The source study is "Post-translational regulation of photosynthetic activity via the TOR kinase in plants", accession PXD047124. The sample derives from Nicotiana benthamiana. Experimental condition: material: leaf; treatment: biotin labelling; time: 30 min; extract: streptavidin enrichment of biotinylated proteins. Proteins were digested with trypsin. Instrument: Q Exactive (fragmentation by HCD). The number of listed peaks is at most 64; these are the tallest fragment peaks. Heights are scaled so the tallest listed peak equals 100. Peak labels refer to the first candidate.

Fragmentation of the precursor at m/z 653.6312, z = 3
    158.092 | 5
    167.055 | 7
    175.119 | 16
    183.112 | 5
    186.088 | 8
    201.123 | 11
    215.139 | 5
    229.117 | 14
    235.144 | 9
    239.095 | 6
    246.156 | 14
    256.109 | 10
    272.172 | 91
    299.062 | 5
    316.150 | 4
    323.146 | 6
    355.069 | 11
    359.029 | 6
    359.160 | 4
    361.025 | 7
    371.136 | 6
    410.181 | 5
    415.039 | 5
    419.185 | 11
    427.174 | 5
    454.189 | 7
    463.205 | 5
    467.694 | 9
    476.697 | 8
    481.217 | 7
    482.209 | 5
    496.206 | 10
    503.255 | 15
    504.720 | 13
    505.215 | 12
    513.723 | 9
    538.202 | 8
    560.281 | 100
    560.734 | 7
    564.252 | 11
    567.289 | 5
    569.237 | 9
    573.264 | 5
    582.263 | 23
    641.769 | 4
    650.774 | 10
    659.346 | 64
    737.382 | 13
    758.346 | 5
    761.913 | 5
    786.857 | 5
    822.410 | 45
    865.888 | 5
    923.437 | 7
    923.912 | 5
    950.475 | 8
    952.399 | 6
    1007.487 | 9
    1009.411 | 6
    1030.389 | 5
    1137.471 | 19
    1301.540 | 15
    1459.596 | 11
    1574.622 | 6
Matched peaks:
175.119	y1
272.172	y2
758.346	y7
1301.540	y11
865.888	y16++
229.117	b2
316.150	b3
786.857	b15++
158.092	y1-NH3
201.123	a2
Possible sequences:
1. IDSAGTINYHEGNEADPR: 90%
Elemental formula: C81H123N25O32
Precursor mass error: -2.5 ppm
Explained intensity: 22%
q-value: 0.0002
Residues the ladder does not order: I1-D2, A4-I7, N8-E11, G12-A15